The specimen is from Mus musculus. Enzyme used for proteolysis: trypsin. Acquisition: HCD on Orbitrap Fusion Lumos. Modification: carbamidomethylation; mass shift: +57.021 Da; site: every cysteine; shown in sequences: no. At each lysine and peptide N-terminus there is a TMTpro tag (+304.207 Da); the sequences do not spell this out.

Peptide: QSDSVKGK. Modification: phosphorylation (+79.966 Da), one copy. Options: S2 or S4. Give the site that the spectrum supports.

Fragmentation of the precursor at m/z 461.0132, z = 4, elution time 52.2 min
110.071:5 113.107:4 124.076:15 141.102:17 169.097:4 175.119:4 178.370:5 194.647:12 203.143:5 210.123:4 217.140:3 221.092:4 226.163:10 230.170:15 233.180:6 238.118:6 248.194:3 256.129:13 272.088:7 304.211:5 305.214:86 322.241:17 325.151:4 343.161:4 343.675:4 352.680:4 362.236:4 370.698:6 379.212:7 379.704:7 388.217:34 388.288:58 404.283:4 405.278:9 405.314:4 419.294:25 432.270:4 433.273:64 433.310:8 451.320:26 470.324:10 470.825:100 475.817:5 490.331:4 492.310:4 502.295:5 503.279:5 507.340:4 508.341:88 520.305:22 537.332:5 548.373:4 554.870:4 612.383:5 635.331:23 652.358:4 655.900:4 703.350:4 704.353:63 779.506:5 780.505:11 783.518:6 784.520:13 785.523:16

Modification at S4 explains b2 at 520.305 and b3 at 635.331; modification at S2 does not. The modified site is S4, giving QSDS(+79.97)VKGK.

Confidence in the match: 99%
Fragment matches:
mz,ion
226.16,y1²⁺
305.21,cleaved tag
405.28,a1
433.27,b1
433.31,y1-H2O
451.32,y1
470.83,y3²⁺
490.33,y2-H2O
492.31,a2
502.30,b2-H2O
503.28,b2-NH3
508.34,y2
520.31,b2
554.87,y5-H3PO4²⁺
612.38,y6-H3PO4²⁺
635.33,b3
655.90,y7-H3PO4²⁺
704.35,b4-H3PO4